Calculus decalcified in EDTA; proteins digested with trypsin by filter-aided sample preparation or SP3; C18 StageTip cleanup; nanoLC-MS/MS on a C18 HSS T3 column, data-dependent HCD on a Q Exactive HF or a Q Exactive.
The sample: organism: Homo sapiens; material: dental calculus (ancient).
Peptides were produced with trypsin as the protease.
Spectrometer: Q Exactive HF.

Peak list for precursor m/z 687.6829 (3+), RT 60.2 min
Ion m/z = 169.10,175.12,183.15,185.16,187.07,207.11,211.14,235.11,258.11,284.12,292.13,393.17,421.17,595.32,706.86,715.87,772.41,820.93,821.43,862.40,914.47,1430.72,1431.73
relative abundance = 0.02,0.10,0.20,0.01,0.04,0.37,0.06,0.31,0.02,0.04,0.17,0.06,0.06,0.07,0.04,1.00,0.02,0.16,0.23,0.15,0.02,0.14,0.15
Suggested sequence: YAGEPIPATEC(cam)LKDVLER
Probability correct: 90%
Molecular formula: C90H145N23O30S
Calculated mass: 2060.0248 Da
Precursor error: +1.0 ppm
Cleavages seen: 5 of 17
Residues whose order the peaks leave open: Y1-A2, I6-E17
Marked peaks:
* 169.10 = internal-PA
* 175.12 = y1
* 183.15 = internal-PI-CO
* 187.07 = internal-GE
* 207.11 = a2
* 211.14 = internal-PI
* 235.11 = b2
* 258.11 = internal-AGE
* 284.12 = internal-GEP
* 292.13 = b3
* 393.17 = a4
* 421.17 = b4
* 772.41 = y13^2+
* 820.93 = y14^2+
* 821.43 = y14^2+ isotope